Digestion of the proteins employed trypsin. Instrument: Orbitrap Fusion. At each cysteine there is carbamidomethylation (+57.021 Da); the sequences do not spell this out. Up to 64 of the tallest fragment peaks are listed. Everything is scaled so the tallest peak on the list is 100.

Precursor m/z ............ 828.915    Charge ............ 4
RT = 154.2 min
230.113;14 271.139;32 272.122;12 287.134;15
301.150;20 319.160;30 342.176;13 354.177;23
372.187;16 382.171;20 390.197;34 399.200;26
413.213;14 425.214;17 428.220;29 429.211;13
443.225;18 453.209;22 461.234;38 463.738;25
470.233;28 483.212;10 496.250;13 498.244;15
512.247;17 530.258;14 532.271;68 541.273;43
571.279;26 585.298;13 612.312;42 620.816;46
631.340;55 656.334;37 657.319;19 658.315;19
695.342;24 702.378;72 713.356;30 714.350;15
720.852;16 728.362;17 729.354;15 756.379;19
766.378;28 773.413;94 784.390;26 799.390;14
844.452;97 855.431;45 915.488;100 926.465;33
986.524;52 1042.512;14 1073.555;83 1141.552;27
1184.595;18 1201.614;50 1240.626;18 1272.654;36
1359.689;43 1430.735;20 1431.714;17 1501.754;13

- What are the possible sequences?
  #1 AGAAQAAATAAASQVAEAATGAAASAQSAAAAAVAAAGDK (99%)

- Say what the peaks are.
  y3 at 319.160; y4 at 390.197; y5 at 461.234; y6 at 532.271; y7 at 631.340; y8 at 702.378; y9 at 773.413; y10 at 844.452; y11 at 915.488; y12 at 986.524; y13 at 1073.555; y14 at 1201.614; y15 at 1272.654; y16 at 1359.689; y18 at 1501.754; b4 at 271.139; b5 at 399.200; b6 at 470.233; b7 at 541.273; b8 at 612.312; b9 at 713.356; b10 at 784.390; b11 at 855.431; b12 at 926.465; b14 at 1141.552; b15 at 1240.626; y3-H2O at 301.150; y4-H2O at 372.187; y5-H2O at 443.225; y9-NH3 at 756.379; y14-NH3 at 1184.595; b5-NH3 at 382.171; b6-NH3 at 453.209; b9-H2O at 695.342; b10-H2O at 766.378; int. AAS at 230.113; int. AEA at 272.122; int. ASQ at 287.134; int. AAQA at 342.176

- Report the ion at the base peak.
  Peak at m/z 915.488, assigned y11: the last 11 residues (AAAAVAAAGDK), charge 1+.